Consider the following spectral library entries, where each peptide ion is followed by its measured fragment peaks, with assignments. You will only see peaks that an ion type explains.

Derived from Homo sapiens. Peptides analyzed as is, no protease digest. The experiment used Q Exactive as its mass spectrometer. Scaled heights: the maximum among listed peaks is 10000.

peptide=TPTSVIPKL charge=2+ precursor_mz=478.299
132.102=391 (y1)
161.092=186 (TS-CO internal)
171.113=2712 (a2)
181.097=338 (b2-H2O)
187.108=195 (SV internal)
189.087=256 (TS internal)
199.108=2457 (b2)
211.143=184 (IP internal)
226.155=6602 (PK internal)
243.170=178 (y2-NH3)
260.197=1210 (y2)
268.129=344 (PTS-H2O internal)
270.145=718 (TSV-H2O internal)
282.144=199 (b3-H2O)
286.139=334 (PTS internal)
288.156=498 (TSV internal)
300.155=386 (b3)
339.237=509 (y3-H2O)
357.250=10000 (y3)
369.176=576 (b4-H2O)
370.240=269 (y7-H2O++)
385.208=1218 (PTSV internal)
387.187=538 (b4)
401.239=232 (TSVI internal)
458.263=637 (a5)
468.245=2333 (b5-H2O)
470.339=1505 (y4)
486.255=1659 (b5)
498.293=1377 (PTSVI internal)
569.401=611 (y5)
571.345=413 (a6)
581.329=1681 (b6-H2O)
595.341=229 (PTSVIP internal)
599.341=1483 (b6)
638.425=173 (y6-H2O)
656.433=2791 (y6)
739.472=490 (y7-H2O)
757.483=4375 (y7)
824.496=257 (b8)
836.528=434 (y8-H2O)
854.527=4993 (y8)
955.585=1395 (precursor)
Reliability: 0.99

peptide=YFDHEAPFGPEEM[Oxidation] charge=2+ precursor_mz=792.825
120.080=1198 (Imm-F)
136.076=1307 (Imm-Y)
166.054=2021 (y1)
227.104=967 (PE internal)
277.085=2546 (y2-H2O)
295.096=1050 (y2)
356.144=723 (PEE internal)
521.190=1240 (y4)
563.229=1178 (b4)
578.215=1757 (y5)
692.270=2864 (b5)
735.308=1174 (a6)
758.334=1171 (y7-CH4SO)
763.302=10000 (b6)
822.339=1732 (y7)
1007.423=1846 (b8)
1064.442=4817 (b9)
Reliability: 0.99

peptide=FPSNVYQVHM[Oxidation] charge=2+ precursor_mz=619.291
136.076=1279 (Imm-Y)
157.097=654 (PS-CO internal)
166.053=1907 (y1)
185.092=1451 (PS internal)
202.083=837 (SN internal)
214.118=344 (NV internal)
217.134=4075 (a2)
237.135=940 (VH internal)
239.114=2355 (y2-CH4SO)
245.129=2571 (b2)
281.125=544 (PSN-H2O internal)
283.140=418 (SNV-H2O internal)
285.103=859 (y2-H2O)
292.130=988 (YQ internal)
299.135=1837 (PSN internal)
301.151=461 (SNV internal)
303.112=6206 (y2)
314.150=399 (b3-H2O)
332.160=1081 (b3)
338.183=603 (y3-CH4SO)
365.194=458 (QVH internal)
391.197=762 (VYQ internal)
398.203=2119 (PSNV internal)
402.180=3083 (y3)
428.191=504 (b4-H2O)
429.176=805 (b4-NH3)
446.203=885 (b4)
505.239=343 (NVYQ internal)
512.228=1133 (y4-H2O)
513.214=1193 (y4-NH3)
517.276=2041 (a5)
528.255=1429 (YQVH internal)
530.235=1857 (y4)
536.758=411 (b9++)
537.246=1038 (y9-NH3++)
545.276=1573 (b5)
561.268=564 (PSNVY internal)
587.291=676 (precursor-CH4SO++)
629.305=3064 (y5-CH4SO)
689.325=599 (PSNVYQ internal)
693.303=8950 (y5)
728.374=671 (y6-CH4SO)
792.370=2834 (y6)
819.370=748 (b7-NH3)
836.388=1224 (b7)
842.413=1296 (y7-CH4SO)
906.414=3328 (y7)
918.437=906 (b8-NH3)
929.448=5195 (y8-CH4SO)
935.461=1888 (b8)
975.422=1609 (y8-H2O)
993.445=9478 (y8)
1026.493=4614 (y9-CH4SO)
1090.492=10000 (y9)
Reliability: 0.99

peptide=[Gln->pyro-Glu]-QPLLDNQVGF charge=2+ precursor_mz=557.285
166.086=10000 (y1)
181.099=928 (a2)
199.181=886 (LL-CO internal)
209.093=2035 (b2)
223.108=8765 (y2)
227.176=618 (LL internal)
230.077=619 (DN internal)
243.108=1342 (NQ internal)
294.181=3455 (a3)
322.175=1144 (b3)
343.162=900 (LDN internal)
358.135=2996 (DNQ internal)
407.264=5103 (a4)
435.260=3416 (b4)
456.246=630 (LLDN internal)
457.202=909 (DNQV internal)
471.219=1108 (LDNQ internal)
550.287=3660 (b5)
646.321=726 (b6-H2O)
664.331=2395 (b6)
681.357=1021 (PLLDNQ internal)
774.378=767 (b7-H2O)
775.366=2673 (b7-NH3)
792.389=7861 (b7)
873.451=283 (b8-H2O)
874.430=435 (b8-NH3)
891.452=479 (b8)
931.448=315 (b9-NH3)
Reliability: 0.99

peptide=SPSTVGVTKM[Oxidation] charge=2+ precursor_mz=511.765
157.098=4536 (a2)
166.053=1865 (y1)
185.093=3716 (b2)
189.088=1073 (ST internal)
230.151=3035 (y2-CH4SO)
254.115=1469 (b3-H2O)
355.162=2291 (b4-H2O)
395.194=3328 (y3)
454.231=2837 (b5-H2O)
468.248=1964 (y9++)
551.288=10000 (y5)
650.353=4160 (y6)
751.396=3750 (y7)
774.433=2710 (y8-CH4SO)
838.438=6328 (y8)
Reliability: 0.99